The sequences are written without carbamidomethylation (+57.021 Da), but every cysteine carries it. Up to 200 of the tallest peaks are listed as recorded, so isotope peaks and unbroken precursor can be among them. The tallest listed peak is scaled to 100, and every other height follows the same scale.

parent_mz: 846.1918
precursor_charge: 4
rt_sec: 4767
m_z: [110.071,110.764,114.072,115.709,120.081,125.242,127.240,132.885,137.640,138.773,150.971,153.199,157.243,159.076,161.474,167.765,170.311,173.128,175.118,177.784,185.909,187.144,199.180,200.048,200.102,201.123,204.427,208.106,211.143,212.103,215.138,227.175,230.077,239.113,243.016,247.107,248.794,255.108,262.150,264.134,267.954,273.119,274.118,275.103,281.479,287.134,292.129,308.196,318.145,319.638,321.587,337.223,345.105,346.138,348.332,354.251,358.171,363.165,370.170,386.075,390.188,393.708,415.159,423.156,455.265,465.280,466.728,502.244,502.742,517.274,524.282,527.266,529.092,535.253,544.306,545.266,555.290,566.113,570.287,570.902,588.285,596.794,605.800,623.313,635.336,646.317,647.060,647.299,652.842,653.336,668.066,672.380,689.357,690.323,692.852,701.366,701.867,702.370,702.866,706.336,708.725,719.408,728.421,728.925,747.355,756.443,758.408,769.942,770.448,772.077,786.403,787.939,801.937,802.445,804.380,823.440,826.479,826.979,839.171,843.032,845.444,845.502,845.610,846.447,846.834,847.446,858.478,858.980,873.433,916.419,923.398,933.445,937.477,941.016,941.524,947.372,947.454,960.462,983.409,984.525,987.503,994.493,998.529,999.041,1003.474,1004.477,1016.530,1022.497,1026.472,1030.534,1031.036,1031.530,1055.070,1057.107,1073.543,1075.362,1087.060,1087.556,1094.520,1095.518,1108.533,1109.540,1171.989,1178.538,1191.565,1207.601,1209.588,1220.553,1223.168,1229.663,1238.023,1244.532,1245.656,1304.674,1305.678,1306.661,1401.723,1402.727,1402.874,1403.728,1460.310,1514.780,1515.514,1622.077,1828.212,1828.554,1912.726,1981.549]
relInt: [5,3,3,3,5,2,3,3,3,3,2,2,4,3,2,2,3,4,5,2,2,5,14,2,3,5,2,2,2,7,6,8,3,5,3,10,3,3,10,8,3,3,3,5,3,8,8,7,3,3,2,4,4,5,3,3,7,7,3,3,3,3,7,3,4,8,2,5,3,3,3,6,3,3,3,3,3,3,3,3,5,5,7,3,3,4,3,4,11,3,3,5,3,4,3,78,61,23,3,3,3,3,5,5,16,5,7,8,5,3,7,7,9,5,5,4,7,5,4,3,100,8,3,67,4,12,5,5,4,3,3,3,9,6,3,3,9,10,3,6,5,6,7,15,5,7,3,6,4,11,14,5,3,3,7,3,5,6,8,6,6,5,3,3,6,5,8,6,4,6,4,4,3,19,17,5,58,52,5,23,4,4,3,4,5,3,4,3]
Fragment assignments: y1 175.118, y2 262.150, y4 527.266, y4²⁺ 264.134, y5 690.323, y6 747.355, y8 947.454, y9 1094.520, y10 1207.601, y11 1304.674, y11²⁺ 652.842, y12 1401.723, y12²⁺ 701.366, y13 1514.780, y20²⁺ 1087.060, b10 1209.588, y12-NH3²⁺ 692.852, b10-H2O 1191.565, b10-NH3²⁺ 596.794, b19-H2O²⁺ 1030.534, a2 215.138, int GTQ 287.134, int LPP 308.196, int GTQA 358.171, int QYA 363.165, int PPLF 455.265, immonium H 110.071, immonium F 120.081, y12²⁺ M+1 701.867, y12²⁺ M+2 702.370, y12²⁺ M+3 702.866, b19-H2O²⁺ M+1 1031.036, b19-H2O²⁺ M+2 1031.530, y20²⁺ M+1 1087.556, y9 M+1 1095.518, y11 M+1 1305.678, y12 M+1 1402.727, y12 M+2 1403.728
Interpretation: [Acetyl]-SISDVFRQYASLTGTQALPPLFSLGYHQSR [probable, 90%]
PTMs: acetylation on the N-terminus | Elemental formula: C153H233N41O46 | Species: Homo sapiens | Precursor neutral mass: 3380.738 Da

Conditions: The sample was prepared from Homo sapiens. Recorded for this sample: clinical group: histologically normal; time: adult; material: B cells; extract: basic reversed-phase peptide fractionation; method: basic reversed-phase fractionation, LTQ Orbitrap Elite; fraction: 09. Precursors were fragmented using HCD.